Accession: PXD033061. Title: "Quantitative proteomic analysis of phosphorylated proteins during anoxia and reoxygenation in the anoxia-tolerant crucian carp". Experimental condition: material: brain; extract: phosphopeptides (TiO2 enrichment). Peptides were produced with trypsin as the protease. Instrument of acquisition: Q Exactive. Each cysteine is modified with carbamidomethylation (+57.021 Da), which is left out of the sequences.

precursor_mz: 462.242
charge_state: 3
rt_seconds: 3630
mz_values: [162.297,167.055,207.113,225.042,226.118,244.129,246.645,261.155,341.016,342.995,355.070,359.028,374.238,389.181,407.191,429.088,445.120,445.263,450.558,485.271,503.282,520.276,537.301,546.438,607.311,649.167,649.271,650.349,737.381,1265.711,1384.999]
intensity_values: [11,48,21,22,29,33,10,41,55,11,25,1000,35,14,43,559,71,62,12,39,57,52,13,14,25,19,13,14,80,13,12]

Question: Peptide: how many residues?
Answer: A total of 11 residues.

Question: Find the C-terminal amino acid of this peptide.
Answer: Lysine, i.e. K.

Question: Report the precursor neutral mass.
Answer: 1383.704 Da. Working: subtract the proton mass 1.00728 from the m/z, then multiply by 3.

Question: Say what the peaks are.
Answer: 261.16 -> y2, 374.24 -> y3, 503.28 -> y4, 650.35 -> y5, 737.38 -> y6, 244.13 -> b2, 407.19 -> b3, 520.28 -> b4, 485.27 -> y4-H2O, 226.12 -> b2-H2O, 389.18 -> b3-H2O

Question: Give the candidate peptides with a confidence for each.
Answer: DKYIQSFELNK (secure)

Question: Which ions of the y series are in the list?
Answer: y2, y3, y4, y5 and y6.

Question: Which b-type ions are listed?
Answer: b2, b3 and b4.